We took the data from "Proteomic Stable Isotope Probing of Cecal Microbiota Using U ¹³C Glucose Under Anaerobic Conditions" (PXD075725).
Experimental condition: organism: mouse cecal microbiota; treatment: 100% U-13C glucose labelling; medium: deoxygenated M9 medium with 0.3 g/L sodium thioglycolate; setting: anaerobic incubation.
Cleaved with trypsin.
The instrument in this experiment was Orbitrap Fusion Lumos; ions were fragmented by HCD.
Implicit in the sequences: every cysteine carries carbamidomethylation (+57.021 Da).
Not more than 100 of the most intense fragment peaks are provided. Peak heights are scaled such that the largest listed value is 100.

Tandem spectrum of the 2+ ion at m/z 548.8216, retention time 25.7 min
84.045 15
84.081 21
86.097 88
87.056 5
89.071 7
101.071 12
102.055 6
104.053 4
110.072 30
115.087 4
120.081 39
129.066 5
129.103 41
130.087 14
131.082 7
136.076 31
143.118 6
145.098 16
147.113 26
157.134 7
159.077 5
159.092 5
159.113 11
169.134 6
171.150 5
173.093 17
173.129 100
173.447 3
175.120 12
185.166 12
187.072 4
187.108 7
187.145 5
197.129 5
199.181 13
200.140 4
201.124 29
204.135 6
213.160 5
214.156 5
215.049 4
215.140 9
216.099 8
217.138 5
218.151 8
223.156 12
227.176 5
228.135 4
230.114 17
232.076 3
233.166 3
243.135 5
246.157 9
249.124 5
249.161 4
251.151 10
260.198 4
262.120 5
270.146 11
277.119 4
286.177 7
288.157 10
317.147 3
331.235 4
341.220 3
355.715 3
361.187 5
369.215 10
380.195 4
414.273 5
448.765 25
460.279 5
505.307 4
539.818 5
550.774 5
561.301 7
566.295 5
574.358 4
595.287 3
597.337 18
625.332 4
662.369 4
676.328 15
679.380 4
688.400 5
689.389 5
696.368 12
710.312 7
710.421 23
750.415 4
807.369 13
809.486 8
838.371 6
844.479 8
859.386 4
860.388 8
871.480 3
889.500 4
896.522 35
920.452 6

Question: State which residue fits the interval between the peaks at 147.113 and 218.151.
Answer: A gap of 71.038 fits alanine (A), residue mass 71.037.

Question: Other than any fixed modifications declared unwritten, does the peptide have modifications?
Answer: Nope.

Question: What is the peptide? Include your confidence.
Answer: SLSVIHELAK [99%]

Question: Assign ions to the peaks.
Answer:
147.113	y1
218.151	y2
331.235	y3
460.279	y4
597.337	y5
710.421	y6
355.715	y6++
809.486	y7
896.522	y8
448.765	y8++
505.307	y9++
201.124	b2
288.157	b3
129.103	y1-H2O
130.087	y1-NH3
200.140	y2-H2O
270.146	b3-H2O
369.215	b4-H2O
173.129	a2
539.818	prec-H2O++
159.113	internal SV-CO
185.166	internal VI-CO
187.108	internal SV
213.160	internal VI
215.140	internal EL-CO
223.156	internal IH-CO
243.135	internal EL
251.151	internal IH
380.195	internal IHE
84.045	immonium E-H2O
84.081	immonium K-NH3
86.097	immonium L/I
102.055	immonium E
110.072	immonium H

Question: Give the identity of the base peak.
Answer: Peak at m/z 173.129, assigned a2: the first 2 residues (SL), charge 1+, minus CO.

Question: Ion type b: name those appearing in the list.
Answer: b2 and b3.

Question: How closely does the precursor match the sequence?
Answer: The deviation from the calculated m/z of 548.8217 is -0.1 ppm.